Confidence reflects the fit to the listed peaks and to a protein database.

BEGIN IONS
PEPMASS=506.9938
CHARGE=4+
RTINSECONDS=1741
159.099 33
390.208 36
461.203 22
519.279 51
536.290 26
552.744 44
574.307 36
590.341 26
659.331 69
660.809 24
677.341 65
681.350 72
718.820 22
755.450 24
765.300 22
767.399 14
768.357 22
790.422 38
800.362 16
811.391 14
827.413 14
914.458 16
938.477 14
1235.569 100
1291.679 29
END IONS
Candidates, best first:
  VHPNAASIMFM[Oxidation]EPGHSQR, high
Elemental formula: C86H133N27O26S2
Error: +5.2 ppm
Backbone bonds with an ion: 6 of 17
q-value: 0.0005
Residues whose order the peaks leave open: V1-A5, A6-S7, F10-E12, P13-H15, S16-R18
Ions assigned:
390.208 y3
519.279 b5
552.744 y9^2
659.331 b7-18
677.341 b7
681.350 y6
790.422 b8
1235.569 y10

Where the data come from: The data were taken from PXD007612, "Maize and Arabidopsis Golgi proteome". Organisms in this study: Arabidopsis thaliana and Zea mays. enzyme=trypsin. Data were collected on TripleTOF 5600.